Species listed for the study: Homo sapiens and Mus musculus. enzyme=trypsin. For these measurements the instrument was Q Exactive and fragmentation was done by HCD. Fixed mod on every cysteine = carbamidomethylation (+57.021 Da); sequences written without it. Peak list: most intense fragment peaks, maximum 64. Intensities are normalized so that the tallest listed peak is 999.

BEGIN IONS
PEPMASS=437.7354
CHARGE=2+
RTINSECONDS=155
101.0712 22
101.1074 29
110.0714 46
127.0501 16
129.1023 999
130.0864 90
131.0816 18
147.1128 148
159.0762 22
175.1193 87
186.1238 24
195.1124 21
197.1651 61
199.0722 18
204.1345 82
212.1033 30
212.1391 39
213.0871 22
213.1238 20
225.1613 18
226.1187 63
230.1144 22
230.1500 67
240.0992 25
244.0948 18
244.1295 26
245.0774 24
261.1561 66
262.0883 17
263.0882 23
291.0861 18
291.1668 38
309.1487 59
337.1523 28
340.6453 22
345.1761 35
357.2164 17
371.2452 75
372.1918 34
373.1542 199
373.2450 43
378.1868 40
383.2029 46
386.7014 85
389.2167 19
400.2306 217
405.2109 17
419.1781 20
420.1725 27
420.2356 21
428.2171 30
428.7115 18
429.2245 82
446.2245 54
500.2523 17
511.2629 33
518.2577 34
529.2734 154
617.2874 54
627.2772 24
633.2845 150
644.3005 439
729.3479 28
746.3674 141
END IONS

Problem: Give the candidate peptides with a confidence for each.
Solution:
#1 KIDEQNK, probability 0.99

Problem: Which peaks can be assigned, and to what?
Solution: 101.0712 [immonium Q], 101.1074 [a1], 129.1023 [y1-18], 130.0864 [y1-17], 147.1128 [y1], 225.1613 [b2-17], 244.1295 [y2-17], 261.1561 [y2], 357.2164 [b3], 372.1918 [y3-17], 389.2167 [y3], 429.2245 [prec-17(2+)], 500.2523 [y4-18], 518.2577 [y4], 633.2845 [y5], 729.3479 [y6-17], 746.3674 [y6]
Probable second peptide in the scan: TKDEPQR/2 at m/z 437.22, with 175.1193 [y1], 230.1500 [b2], 345.1761 [b3], 400.2306 [y3], 529.2734 [y4], 644.3005 [y5]